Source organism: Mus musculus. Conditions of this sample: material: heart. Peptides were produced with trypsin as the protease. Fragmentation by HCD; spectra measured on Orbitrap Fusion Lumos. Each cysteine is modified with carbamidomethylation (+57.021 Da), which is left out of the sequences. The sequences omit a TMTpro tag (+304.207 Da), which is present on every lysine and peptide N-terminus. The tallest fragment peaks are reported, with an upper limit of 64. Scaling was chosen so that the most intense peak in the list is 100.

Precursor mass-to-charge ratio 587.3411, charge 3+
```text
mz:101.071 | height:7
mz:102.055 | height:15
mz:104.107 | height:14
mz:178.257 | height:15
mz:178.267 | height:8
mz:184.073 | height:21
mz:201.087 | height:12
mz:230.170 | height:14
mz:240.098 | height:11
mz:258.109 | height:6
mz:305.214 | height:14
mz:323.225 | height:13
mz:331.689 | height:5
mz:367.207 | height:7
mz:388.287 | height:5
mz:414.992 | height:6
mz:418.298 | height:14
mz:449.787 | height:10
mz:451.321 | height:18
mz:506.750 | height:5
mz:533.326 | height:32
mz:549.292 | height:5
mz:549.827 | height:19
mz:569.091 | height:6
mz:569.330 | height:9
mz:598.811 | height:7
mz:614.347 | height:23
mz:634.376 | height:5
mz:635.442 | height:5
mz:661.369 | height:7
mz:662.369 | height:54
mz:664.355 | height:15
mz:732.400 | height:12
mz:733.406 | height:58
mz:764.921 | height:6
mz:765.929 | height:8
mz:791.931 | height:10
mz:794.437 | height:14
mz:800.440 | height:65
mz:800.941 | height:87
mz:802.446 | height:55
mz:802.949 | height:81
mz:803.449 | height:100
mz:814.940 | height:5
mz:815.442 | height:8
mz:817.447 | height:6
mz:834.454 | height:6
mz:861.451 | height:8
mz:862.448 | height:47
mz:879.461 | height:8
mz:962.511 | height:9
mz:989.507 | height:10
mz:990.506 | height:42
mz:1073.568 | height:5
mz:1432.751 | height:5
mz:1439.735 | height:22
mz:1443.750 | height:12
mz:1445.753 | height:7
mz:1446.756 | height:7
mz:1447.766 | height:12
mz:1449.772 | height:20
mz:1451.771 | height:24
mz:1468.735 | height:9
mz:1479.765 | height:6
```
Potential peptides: no reliable match